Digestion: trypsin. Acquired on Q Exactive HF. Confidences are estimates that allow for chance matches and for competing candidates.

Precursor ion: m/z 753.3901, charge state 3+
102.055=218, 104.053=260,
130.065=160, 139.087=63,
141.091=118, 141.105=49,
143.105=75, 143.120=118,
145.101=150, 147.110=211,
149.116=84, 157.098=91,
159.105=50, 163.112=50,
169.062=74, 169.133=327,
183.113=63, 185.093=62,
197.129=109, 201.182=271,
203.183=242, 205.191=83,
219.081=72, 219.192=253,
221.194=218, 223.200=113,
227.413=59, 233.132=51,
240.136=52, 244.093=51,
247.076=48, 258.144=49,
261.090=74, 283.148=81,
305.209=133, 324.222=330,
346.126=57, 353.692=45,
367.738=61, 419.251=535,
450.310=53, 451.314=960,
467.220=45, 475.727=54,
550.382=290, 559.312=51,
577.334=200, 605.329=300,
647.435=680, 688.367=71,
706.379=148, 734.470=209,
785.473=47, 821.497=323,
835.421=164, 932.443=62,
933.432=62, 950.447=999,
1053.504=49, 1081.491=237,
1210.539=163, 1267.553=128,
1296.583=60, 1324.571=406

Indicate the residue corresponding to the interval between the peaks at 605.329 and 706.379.
The two peaks differ by 101.050; this matches threonine (T), residue mass 101.048.

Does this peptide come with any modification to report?
Yes, report an iTRAQ 8-plex tag on the N-terminus and an iTRAQ 8-plex tag on K15.

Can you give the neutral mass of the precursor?
2257.148 Da. Working: subtract the proton mass 1.00728 from the m/z, then multiply by 3.

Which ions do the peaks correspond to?
451.314 y1+; 550.382 y2+; 647.435 y3+; 324.222 y3++; 734.470 y4+; 367.738 y4++; 821.497 y5+; 419.251 b1+; 605.329 b2+; 706.379 b3+; 835.421 b4+; 950.447 b5+; 1081.491 b6+; 1210.539 b7+; 1267.553 b8+; 1324.571 b9+; 688.367 b3-H2O+; 932.443 b5-H2O+; 933.432 b5-NH3+; 577.334 a2+; 1296.583 a9+; 157.098 internal SP-CO; 169.133 internal PV-CO; 185.093 internal SP; 197.129 internal PV; 244.093 internal EGG; 258.144 internal GIS; 261.090 internal ME; 346.126 internal TED; 102.055 imm E; 104.053 imm M; 305.209 whole tag

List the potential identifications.
(+304.21)-NWTEDMEGGISSPVK(+304.21)
How sure: very strong, 99%

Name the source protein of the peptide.
Nuclear factor 1 (A0A8C2QV45), residues 348 to 362 (shared; other genes: 10).

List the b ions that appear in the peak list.
b1, b2, b3, b4, b5, b6, b7, b8 and b9.

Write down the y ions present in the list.
y1, y2, y3, y4 and y5.